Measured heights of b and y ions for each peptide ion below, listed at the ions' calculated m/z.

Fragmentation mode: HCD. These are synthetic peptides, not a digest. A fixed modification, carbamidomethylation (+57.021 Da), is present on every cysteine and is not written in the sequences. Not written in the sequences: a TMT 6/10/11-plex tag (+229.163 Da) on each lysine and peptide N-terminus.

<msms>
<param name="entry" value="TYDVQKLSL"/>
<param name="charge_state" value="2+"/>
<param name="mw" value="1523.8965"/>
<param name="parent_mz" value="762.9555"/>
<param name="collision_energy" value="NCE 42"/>
<x>219.134 331.218 332.218 494.281 597.350 597.850 609.308 653.892 689.476 697.408 708.377 817.534 836.435 916.603 1031.630 1194.693</x>
<I>2 47 6 13 20 11 100 5 13 2 20 8 21 9 4 3</I>
<label>"y(2)" "b(1)" "y(3)" "b(2)" "b(6)++" "y(8)++" "b(3)" "b(7)++" "y(4)" "b(8)++" "b(4)" "y(5)" "b(5)" "y(6)" "y(7)" "y(8)"</label>
</msms>

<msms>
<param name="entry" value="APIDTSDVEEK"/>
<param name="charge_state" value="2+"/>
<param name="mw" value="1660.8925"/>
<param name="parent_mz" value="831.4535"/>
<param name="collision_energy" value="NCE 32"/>
<x>301.207 376.276 398.260 505.318 511.344 626.371 634.361 681.354 727.419 733.429 814.451 848.456 929.478 935.488 1028.546 1036.536 1151.563 1157.589 1264.647 1286.631 1361.700</x>
<I>100 30 5 25 8 56 19 12 4 35 3 8 24 11 6 39 16 8 4 6 51</I>
<label>"b(1)" "y(1)" "b(2)" "y(2)" "b(3)" "b(4)" "y(3)" "y(10)++" "b(5)" "y(4)" "b(6)" "y(5)" "b(7)" "y(6)" "b(8)" "y(7)" "y(8)" "b(9)" "y(9)" "b(10)" "y(10)"</label>
</msms>

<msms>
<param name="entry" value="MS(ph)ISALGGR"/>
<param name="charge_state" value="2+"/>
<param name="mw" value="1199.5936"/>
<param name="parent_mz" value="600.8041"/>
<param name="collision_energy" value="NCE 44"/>
<x>175.119 232.140 289.162 361.211 402.246 560.315 673.399</x>
<I>100 12 27 60 23 57 59</I>
<label>"y(1)" "y(2)" "y(3)" "b(1)" "y(4)" "y(6)" "y(7)"</label>
</msms>

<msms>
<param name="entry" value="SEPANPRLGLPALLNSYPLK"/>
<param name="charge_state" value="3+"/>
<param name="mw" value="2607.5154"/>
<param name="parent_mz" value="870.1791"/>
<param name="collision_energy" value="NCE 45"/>
<x>293.710 317.202 376.276 446.245 489.360 491.269 543.298 576.322 586.413 614.335 632.864 681.391 716.909 728.378 749.476 773.451 825.430 829.993 836.508 887.015 950.551 1063.635 1361.774</x>
<I>5 36 100 61 24 11 9 6 98 24 12 6 30 74 12 23 4 10 9 16 6 5 4</I>
<label>"y(3)++" "b(1)" "y(1)" "b(2)" "y(2)" "b(7)++" "b(3)" "b(9)++" "y(3)" "b(4)" "b(10)++" "b(11)++" "b(12)++" "b(5)" "y(4)" "b(13)++" "b(6)" "b(14)++" "y(5)" "b(15)++" "y(6)" "y(7)" "b(11)"</label>
</msms>